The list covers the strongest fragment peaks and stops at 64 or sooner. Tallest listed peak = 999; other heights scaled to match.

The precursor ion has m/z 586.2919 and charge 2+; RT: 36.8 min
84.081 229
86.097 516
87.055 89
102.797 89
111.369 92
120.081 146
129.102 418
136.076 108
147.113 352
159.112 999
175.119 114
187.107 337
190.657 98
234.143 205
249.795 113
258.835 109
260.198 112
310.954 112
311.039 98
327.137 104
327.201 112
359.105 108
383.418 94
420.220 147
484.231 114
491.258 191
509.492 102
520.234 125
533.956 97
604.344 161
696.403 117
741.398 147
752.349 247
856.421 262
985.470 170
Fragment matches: 147.113 is y(1); 234.143 is y(2); 420.220 is y(3); 491.258 is y(4); 604.344 is y(5); 741.398 is y(6); 856.421 is y(7); 985.470 is y(8); 187.107 is b(2); 752.349 is b(7); 129.102 is y(1)-H2O; 484.231 is y(8)-H2O++; 159.112 is a(2); 84.081 is imm(K-NH3); 86.097 is imm(L/I)
Ranked matches:
1. SVEDHLAWSK 99%
Chemical formula: C52H78N14O17
Monoisotopic mass: 1170.5669 Da
Matched intensity: 68%
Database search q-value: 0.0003
Cleavage: one end was not made by the enzyme

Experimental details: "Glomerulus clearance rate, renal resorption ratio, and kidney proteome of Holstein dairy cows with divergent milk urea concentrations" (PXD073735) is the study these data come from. Organism(s): Bos taurus. Sample details: strain: German Holstein; material: kidney cortex and medulla; medium: total mixed ration, 15% crude protein. Enzyme used for proteolysis: trypsin. Note that the instrument was Q Exactive HF.